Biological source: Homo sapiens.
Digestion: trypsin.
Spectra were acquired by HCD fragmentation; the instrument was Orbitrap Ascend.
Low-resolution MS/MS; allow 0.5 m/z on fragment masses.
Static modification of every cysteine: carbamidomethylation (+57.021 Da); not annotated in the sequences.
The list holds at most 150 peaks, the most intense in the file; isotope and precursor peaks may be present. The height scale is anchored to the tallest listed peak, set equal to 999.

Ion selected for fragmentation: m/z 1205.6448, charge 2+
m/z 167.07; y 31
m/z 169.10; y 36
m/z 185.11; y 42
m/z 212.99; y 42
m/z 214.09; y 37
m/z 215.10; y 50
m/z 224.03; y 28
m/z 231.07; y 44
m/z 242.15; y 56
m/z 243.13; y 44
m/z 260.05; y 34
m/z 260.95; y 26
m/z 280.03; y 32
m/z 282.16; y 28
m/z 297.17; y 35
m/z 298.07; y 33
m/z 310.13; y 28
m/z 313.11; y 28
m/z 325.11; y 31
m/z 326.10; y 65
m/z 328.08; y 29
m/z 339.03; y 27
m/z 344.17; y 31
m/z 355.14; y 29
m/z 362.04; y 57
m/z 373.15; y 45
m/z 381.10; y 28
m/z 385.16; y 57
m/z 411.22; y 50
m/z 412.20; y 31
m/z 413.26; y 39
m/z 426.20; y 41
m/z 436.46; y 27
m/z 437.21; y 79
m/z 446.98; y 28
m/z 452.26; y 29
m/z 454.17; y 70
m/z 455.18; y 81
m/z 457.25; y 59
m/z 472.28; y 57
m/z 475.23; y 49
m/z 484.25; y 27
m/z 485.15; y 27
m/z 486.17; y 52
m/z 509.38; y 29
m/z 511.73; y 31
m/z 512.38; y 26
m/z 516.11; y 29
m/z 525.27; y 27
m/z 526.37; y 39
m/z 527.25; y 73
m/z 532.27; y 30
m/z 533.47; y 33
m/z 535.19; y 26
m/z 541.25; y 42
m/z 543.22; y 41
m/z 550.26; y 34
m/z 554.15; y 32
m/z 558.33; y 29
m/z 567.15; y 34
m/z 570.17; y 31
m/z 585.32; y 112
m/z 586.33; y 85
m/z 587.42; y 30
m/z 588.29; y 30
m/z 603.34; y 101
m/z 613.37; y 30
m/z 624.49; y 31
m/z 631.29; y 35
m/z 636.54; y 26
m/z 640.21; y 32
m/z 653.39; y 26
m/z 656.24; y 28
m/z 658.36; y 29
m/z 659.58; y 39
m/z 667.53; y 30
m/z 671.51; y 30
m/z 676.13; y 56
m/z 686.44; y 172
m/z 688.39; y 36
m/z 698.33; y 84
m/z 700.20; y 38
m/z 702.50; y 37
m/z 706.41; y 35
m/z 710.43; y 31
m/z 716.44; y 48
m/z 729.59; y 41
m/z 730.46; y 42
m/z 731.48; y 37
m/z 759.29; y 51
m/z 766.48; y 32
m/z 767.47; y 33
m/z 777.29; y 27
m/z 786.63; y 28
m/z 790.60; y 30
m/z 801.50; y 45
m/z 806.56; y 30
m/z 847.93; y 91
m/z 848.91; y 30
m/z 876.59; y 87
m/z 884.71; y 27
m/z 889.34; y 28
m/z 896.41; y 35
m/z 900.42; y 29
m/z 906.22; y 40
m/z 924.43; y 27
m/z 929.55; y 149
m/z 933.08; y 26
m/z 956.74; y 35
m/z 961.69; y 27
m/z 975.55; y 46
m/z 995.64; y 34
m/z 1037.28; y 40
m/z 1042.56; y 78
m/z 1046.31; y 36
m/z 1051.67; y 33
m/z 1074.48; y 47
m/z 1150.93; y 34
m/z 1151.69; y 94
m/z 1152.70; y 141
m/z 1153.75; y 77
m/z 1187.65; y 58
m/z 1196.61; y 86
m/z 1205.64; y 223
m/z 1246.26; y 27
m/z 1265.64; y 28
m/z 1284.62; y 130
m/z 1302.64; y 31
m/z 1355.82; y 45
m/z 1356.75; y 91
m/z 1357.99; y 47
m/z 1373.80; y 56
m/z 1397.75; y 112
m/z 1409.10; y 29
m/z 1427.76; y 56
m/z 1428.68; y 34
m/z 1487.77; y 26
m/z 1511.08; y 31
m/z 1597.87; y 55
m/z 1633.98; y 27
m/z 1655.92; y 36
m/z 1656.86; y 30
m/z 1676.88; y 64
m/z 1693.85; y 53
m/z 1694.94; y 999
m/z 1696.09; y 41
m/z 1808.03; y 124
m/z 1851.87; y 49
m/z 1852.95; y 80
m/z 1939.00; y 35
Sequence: QLTEMLPSILNQLGADSLTSLR(+10) [0.99]
Calculated monoisotopic mass: 2409.2813 Da
Precursor error: -2.6 ppm
Share of listed intensity explained: 40%
Source protein: Transcription factor BTF3 (BTF3, P20290)
Location: 142-163
Precursor neutral mass: 2409.275 Da
Order taken from the database: Q1-L2, T3-E4, N11-Q12, G14-A15, S17-T19, S20-L21
Ions assigned:
mz,ion
185.11,y1
242.15,b2
325.11,b3-H2O
326.10,b3-NH3
385.16,y3
454.17,b4-H2O
455.18,b4-NH3
472.28,b4
585.32,b5-H2O
603.34,b5
686.44,y6
688.39,a6
698.33,b6-H2O
716.44,b6
801.50,y7
847.93,y16²⁺
900.42,b8
929.55,y9
1042.56,y10
1152.70,y11-H2O
1153.75,y11-H2O isotope
1196.61,precursor-H2O²⁺
1284.62,y12
1397.75,y13
1597.87,y15
1694.94,y16
1696.09,y16 isotope
1808.03,y17
1939.00,y18